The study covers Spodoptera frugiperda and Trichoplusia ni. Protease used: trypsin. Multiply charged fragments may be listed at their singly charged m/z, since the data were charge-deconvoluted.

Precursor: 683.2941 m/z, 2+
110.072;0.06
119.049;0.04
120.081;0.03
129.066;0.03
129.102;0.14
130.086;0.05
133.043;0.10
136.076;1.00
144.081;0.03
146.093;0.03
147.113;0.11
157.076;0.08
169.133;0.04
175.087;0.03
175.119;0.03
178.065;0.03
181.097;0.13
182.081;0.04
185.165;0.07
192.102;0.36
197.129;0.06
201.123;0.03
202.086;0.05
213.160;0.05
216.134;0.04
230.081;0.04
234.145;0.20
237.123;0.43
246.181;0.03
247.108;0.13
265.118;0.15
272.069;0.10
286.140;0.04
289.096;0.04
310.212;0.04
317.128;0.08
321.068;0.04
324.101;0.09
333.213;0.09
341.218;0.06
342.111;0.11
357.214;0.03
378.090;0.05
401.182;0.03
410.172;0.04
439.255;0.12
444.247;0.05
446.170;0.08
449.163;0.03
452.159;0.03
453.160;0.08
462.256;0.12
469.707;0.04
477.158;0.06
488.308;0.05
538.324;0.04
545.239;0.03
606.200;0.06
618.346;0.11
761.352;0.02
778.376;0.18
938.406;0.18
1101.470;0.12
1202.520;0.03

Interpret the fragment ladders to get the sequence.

The precursor ion at m/z 683.2941 carries charge 2+, so its neutral mass is 1364.574 Da.

Series: y; read from: C-terminus; start: water plus a proton (19.018):
y1 147.113: +128.095 = K
y2 234.145: +87.032 = S
y3 333.213: +99.068 = V
y4 462.256: +129.043 = E
y 618.346: +156.090 = possibly R, or G + V
y 778.376: +160.030 = C(+57.02)
y 938.406: +160.030 = C(+57.02)
y 1101.470: +163.064 = Y
y 1202.520: +101.050 = T
From the last y ion to the whole peptide (MH+): 163.06 = Y

These steps get as far as YTYC[+57.0215]C[+57.0215]{156.090}EVSK, leaving the gaps open.

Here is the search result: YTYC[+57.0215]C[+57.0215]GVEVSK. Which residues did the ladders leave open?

156.090 = GV (calculated 156.090)
Calculated mass 1364.574 Da; observed 1364.574 Da.

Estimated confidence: near certain
Labelled peaks: y1-H2O at 129.102 | y1-NH3 at 130.086 | Imm-C(cam) at 133.043 | Imm-Y at 136.076 | y1 at 147.113 | y2-H2O at 216.134 | y2 at 234.145 | a2 at 237.123 | b2-H2O at 247.108 | b2 at 265.118 | int GVE at 286.140 | int C[+57.0215]GV at 317.128 | int C[+57.0215]C[+57.0215] at 321.068 | int YC[+57.0215] at 324.101 | y3 at 333.213 | int C[+57.0215]C[+57.0215]G at 378.090 | b3-H2O at 410.172 | y4-H2O at 444.247 | int C[+57.0215]GVE at 446.170 | y4 at 462.256 | y8++ at 469.707 | int C[+57.0215]C[+57.0215]GV at 477.158 | y6 at 618.346 | y7-NH3 at 761.352 | y7 at 778.376 | y8 at 938.406 | y9 at 1101.470 | y10 at 1202.520